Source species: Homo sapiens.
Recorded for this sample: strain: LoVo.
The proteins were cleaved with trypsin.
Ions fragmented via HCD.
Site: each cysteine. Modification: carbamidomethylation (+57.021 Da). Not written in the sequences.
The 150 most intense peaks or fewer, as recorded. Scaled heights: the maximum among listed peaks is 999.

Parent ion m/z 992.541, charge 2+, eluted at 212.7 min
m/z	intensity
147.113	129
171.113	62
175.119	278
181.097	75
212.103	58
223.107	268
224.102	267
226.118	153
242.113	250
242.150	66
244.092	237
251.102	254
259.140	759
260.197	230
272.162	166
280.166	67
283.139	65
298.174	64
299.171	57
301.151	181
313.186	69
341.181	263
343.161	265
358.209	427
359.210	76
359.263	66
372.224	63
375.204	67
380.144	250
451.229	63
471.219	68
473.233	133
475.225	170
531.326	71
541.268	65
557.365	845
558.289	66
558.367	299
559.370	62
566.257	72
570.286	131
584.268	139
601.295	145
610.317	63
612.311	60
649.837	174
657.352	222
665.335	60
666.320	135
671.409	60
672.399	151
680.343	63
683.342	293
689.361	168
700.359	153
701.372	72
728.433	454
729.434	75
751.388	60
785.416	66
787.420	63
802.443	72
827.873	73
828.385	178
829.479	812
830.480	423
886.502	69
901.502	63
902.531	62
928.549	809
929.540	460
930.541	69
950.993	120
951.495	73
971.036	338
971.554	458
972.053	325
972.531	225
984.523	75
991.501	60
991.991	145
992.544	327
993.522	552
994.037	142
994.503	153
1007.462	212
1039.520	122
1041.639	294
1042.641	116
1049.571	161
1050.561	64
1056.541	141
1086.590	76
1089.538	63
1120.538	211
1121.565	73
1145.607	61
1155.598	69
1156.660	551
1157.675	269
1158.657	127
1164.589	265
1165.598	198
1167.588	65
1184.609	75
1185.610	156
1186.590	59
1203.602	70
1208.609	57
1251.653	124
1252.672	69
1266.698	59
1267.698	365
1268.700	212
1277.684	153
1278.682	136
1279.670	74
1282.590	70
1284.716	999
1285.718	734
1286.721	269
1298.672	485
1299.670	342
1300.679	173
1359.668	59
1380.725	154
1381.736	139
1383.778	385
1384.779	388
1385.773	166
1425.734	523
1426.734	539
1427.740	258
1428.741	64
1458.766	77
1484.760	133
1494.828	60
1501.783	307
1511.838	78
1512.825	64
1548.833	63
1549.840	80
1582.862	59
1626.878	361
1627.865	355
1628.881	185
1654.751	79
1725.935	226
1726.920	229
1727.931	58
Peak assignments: [(147.11, "y1"), (212.10, "NP internal"), (242.11, "b2-NH3"), (244.09, "DQ internal"), (259.14, "b2"), (260.20, "y2"), (280.17, "PTV-H2O internal"), (298.17, "PTV internal"), (341.18, "b3-NH3"), (343.16, "VDQ internal"), (358.21, "b3"), (359.21, "b3+i"), (359.26, "y3"), (471.22, "DQVQ internal"), (473.23, "b4"), (557.37, "y5"), (558.37, "y5+i"), (559.37, "y5+2i"), (584.27, "b5-NH3"), (601.30, "b5"), (671.41, "y6"), (683.34, "b6-NH3"), (700.36, "b6"), (728.43, "y7"), (729.43, "y7+i"), (829.48, "y8"), (830.48, "y8+i"), (928.55, "y9"), (992.54, "precursor^2"), (1039.52, "b9-NH3"), (1041.64, "y10"), (1042.64, "y10+i"), (1056.54, "b9"), (1155.60, "b10"), (1156.66, "y11"), (1266.70, "y12-H2O"), (1267.70, "y12-NH3"), (1268.70, "y12-NH3+i"), (1284.72, "y12"), (1285.72, "y12+i"), (1286.72, "y12+2i"), (1383.78, "y13"), (1384.78, "y13+i"), (1385.77, "y13+2i"), (1494.83, "y14-NH3"), (1511.84, "y14"), (1626.88, "y15"), (1725.94, "y16")]
Peptide call: [Carbamyl]-SKVDQVQDIVTGNPTVIK
Posterior probability: 95%
Close rivals: none found
Chemical formula: C85H146N24O30
Calculated mass: 1983.0637 Da
Explained intensity: 47%
Bond coverage: 15 of 17
Species: Homo sapiens
Neutral mass: 1983.067 Da
Order taken from the database: S1-K2, P14-T15